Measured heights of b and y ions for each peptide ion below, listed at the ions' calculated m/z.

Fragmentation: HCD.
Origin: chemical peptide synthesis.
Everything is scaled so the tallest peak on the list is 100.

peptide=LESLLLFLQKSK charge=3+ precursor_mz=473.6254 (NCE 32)
147.113 16 (y1);
234.145 13 (y2);
243.134 43 (b2);
330.166 26 (b3);
362.240 25 (y3);
375.729 14 (y6(2+));
432.271 16 (y7(2+));
443.250 12 (b4);
488.813 18 (y8(2+));
490.298 31 (y4);
545.355 12 (y9(2+));
556.334 14 (b5);
588.871 32 (y10(2+));
603.382 58 (y5);
653.392 25 (y11(2+));
750.451 100 (y6);
863.535 68 (y7);
976.619 36 (y8)

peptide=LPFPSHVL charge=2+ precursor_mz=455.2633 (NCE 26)
132.102 2 (y1);
211.144 18 (b2);
231.170 6 (y2);
276.661 2 (y5(2+));
340.182 11 (b6(2+));
350.195 10 (y6(2+));
358.213 6 (b3);
368.229 4 (y3);
389.716 10 (b7(2+));
398.721 100 (y7(2+));
455.261 45 (y4);
455.265 45 (b4);
542.297 1 (b5);
552.314 62 (y5);
679.356 18 (b6);
699.382 34 (y6);
778.425 2 (b7);
796.435 15 (y7)

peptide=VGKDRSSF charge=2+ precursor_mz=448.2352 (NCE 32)
157.097 6 (b2);
166.086 3 (y1);
370.190 20 (y6(2+));
398.701 53 (y7(2+));
496.251 14 (y4);
611.278 100 (y5);
739.373 12 (y6);
796.395 60 (y7)

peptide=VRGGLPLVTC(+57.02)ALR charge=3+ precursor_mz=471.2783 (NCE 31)
175.119 12 (y1);
242.156 1 (b5(2+));
256.177 1 (b2);
260.139 3 (y4(2+));
288.203 4 (y2);
290.682 42 (b6(2+));
310.663 7 (y5(2+));
347.224 3 (b7(2+));
359.240 16 (y3);
370.220 2 (b4);
447.282 1 (b9(2+));
465.266 4 (y8(2+));
483.304 73 (b5);
519.271 35 (y4);
580.357 3 (b6);
620.318 100 (y5);
693.441 80 (b7);
719.387 48 (y6);
792.509 11 (b8);
832.471 8 (y7)

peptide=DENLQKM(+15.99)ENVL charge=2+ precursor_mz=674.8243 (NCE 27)
132.102 9 (y1);
231.170 24 (y2);
245.077 37 (b2);
345.213 2 (y3);
359.120 62 (b3);
438.200 5 (b7(2+));
439.226 1 (y7(2+));
472.204 33 (b4);
474.256 1 (y4);
502.721 17 (b8(2+));
552.790 2 (y9(2+));
559.743 70 (b9(2+));
600.262 20 (b5);
609.277 100 (b10(2+));
621.291 2 (y5);
728.357 5 (b6);
749.386 20 (y6);
875.393 10 (b7);
877.445 16 (y7);
990.529 7 (y8);
1004.435 17 (b8);
1104.572 3 (y9);
1118.478 39 (b9);
1217.547 4 (b10)

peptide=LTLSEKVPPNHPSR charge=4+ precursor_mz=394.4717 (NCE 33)
175.119 30 (y1);
180.106 2 (y3(2+));
215.139 18 (b2);
248.635 8 (y4(2+));
262.151 3 (y2);
268.809 4 (y7(3+));
305.656 2 (y5(2+));
354.183 22 (y6(2+));
359.204 50 (y3);
402.709 100 (y7(2+));
416.555 10 (y11(3+));
452.243 5 (y8(2+));
454.249 2 (y12(3+));
487.932 2 (y13(3+));
496.263 15 (y4);
516.291 3 (y9(2+));
610.306 9 (y5);
624.328 7 (y11(2+));
707.358 28 (y6);
804.411 73 (y7);
903.480 5 (y8)

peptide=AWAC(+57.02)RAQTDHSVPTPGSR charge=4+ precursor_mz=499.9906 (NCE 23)
175.119 1 (y1);
208.616 16 (y4(2+));
258.124 21 (b2);
307.666 18 (y6(2+));
319.172 3 (y3);
329.161 1 (b3);
416.225 37 (y4);
428.856 5 (b11(3+));
461.879 6 (b12(3+));
469.246 1 (y9(2+));
494.230 5 (b13(3+));
517.273 2 (y5);
527.912 4 (b14(3+));
556.934 9 (y15(3+));
560.263 1 (b15(3+));
577.283 1 (y11(2+));
580.613 100 (y16(3+));
599.265 3 (b10(2+));
614.326 23 (y6);
641.313 1 (y12(2+));
642.639 10 (y17(3+));
642.781 10 (b11(2+));
692.315 29 (b12(2+));
713.394 1 (y7);
791.365 9 (b14(2+));
800.426 1 (y8);
1060.463 1 (b9)

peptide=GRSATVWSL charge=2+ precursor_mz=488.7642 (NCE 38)
132.102 58 (y1);
214.130 7 (b2);
219.134 66 (y2);
301.162 3 (b3);
372.199 4 (b4);
379.701 3 (b7(2+));
405.213 2 (y3);
423.217 2 (b8(2+));
473.247 47 (b5);
572.315 100 (b6);
758.394 35 (b7);
845.426 9 (b8)

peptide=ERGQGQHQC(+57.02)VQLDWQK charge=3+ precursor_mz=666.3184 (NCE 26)
147.113 17 (y1);
275.171 5 (y2);
397.189 17 (b7(2+));
461.218 30 (b8(2+));
471.231 2 (b4);
541.233 21 (b9(2+));
576.278 6 (y4);
590.767 21 (b10(2+));
602.793 9 (y9(2+));
654.797 24 (b11(2+));
656.311 18 (b6);
671.322 12 (y10(2+));
689.362 9 (y5);
711.339 17 (b12(2+));
768.852 100 (b13(2+));
793.370 22 (b7);
817.420 14 (y6);
861.892 23 (b14(2+));
916.489 11 (y7);
921.429 2 (b8);
925.921 27 (b15(2+));
1076.519 22 (y8);
1204.578 5 (y9)

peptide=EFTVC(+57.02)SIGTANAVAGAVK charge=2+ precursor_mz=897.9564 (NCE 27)
147.113 4 (y1);
246.181 4 (y2);
277.118 8 (b2);
374.240 8 (y4);
378.166 16 (b3);
445.277 13 (y5);
477.234 6 (b4);
544.345 4 (y6);
615.382 4 (y7);
637.265 4 (b5);
659.843 8 (y14(2+));
709.377 3 (y15(2+));
724.297 3 (b6);
729.425 10 (y8);
759.901 1 (y16(2+));
800.462 17 (y9);
837.381 3 (b7);
901.510 16 (y10);
958.532 100 (y11);
1071.616 24 (y12);
1158.648 40 (y13);
1251.567 1 (b12);
1318.678 50 (y14);
1417.747 7 (y15);
1518.794 3 (y16)